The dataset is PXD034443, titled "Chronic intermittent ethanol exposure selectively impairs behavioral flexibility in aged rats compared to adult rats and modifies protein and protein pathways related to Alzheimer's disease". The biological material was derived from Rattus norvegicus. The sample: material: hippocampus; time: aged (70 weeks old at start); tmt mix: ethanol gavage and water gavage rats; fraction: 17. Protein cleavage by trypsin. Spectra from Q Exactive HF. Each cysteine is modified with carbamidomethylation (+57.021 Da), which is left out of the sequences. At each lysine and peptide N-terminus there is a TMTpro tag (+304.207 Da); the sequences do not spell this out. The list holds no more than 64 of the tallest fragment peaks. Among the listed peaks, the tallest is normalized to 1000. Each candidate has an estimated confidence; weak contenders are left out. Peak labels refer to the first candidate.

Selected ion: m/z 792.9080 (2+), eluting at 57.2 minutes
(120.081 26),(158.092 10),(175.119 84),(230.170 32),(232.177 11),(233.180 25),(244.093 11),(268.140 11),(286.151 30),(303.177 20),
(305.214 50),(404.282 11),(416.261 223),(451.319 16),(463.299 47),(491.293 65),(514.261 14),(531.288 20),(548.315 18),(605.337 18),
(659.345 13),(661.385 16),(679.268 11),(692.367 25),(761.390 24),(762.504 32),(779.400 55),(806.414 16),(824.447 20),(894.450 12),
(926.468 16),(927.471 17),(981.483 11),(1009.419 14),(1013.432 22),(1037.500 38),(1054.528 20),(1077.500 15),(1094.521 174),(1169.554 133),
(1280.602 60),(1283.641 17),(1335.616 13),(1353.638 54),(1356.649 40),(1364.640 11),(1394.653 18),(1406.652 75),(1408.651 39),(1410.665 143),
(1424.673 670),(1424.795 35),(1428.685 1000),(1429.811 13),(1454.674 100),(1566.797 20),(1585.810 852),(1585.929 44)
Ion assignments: 175.12 y(1)+ +R, 303.18 y(2)+ +Q, 416.26 y(3)+ +I, 531.29 y(4)+ +D, 659.35 y(5)+ +Q, 806.41 y(6)+ +F, 1037.50 y(9)+ +GSS, 1094.52 y(10)+ +G, 491.29 b(1)+ +W, 548.32 b(2)+ +G, 605.34 b(3)+ +G, 692.37 b(4)+ +S, 779.40 b(5)+ +S, 926.47 b(6)+ +F, 1054.53 b(7)+ +Q, 1169.55 b(8)+ +D, 158.09 y(1)-NH3+, 286.15 y(2)-NH3+, 514.26 y(4)-NH3+, 1077.50 y(10)-NH3+, 761.39 b(5)-H2O+, 463.30 a(1)+, 120.08 imm. F, 305.21 intact tag, 927.47 b(6)+ iso1
Possible identities:
1. WGGSSFQDIQR (firm, 99%)
Calculated monoisotopic mass: 1583.8017 Da
Precursor mass error: -0.2 ppm
Share of listed intensity explained: 25%
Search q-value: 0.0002
Protein: Leucine-rich glioma-inactivated protein 1 (Lgi1, Q8K4Y5)
Protein positions: 460-470
Precursor neutral mass: 1583.801 Da
Residues the ladder does not order: none